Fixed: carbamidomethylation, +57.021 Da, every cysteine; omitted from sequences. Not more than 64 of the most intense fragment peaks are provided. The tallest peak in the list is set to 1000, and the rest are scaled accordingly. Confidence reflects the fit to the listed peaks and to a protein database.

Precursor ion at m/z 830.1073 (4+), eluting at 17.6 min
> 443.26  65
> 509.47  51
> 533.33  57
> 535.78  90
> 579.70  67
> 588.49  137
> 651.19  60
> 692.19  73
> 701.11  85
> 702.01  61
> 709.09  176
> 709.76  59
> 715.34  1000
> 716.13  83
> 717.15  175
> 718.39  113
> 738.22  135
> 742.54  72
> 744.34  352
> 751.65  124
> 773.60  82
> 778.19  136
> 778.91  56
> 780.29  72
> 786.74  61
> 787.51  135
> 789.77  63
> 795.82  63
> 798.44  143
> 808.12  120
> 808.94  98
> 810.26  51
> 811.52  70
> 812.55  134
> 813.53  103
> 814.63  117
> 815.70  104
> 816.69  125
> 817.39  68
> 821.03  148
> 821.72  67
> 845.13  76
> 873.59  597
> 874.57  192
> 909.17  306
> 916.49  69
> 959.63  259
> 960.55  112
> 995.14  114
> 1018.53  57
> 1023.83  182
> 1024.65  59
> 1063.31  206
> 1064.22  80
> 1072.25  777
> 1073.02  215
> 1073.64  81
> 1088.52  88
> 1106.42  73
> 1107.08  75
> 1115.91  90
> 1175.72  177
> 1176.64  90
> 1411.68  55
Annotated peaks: y14++ 780.29 | y16++ 873.59 | y17++ 909.17 | y18++ 959.63 | y19++ 995.14 | y20++ 1023.83 | y21++ 1072.25 | y21+++ 715.34 | y22++ 1115.91 | y22+++ 744.34 | b9+ 916.49 | b10++ 509.47 | b11+ 1088.52 | b12++ 588.49 | b15++ 701.11 | b16++ 751.65 | b17++ 786.74 | b16-H2O++ 742.54 | a8+ 817.39
What it could be:
#1 RSENAN(deam)GDATASPGATAGENPASSGDWASHM(ox)QR (0.65)
#2 RSEN(deam)ANGDATASPGATAGENPASSGDWASHM(ox)QR (0.15)
#3 another sequence or form (0.20)
Positional isomers that this scan does not fully resolve.
Neutral mass: 3316.400 Da

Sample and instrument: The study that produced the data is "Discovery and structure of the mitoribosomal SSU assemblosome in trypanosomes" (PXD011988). The sample material stems from Trypanosoma brucei brucei TREU927. Sample details: strain: TREU927; material: affinity-purified mitoribosomal small subunit assembly intermediate. The peptides result from digestion with trypsin. Data acquired on LTQ Orbitrap Elite. Fragment tolerance: 0.5 m/z.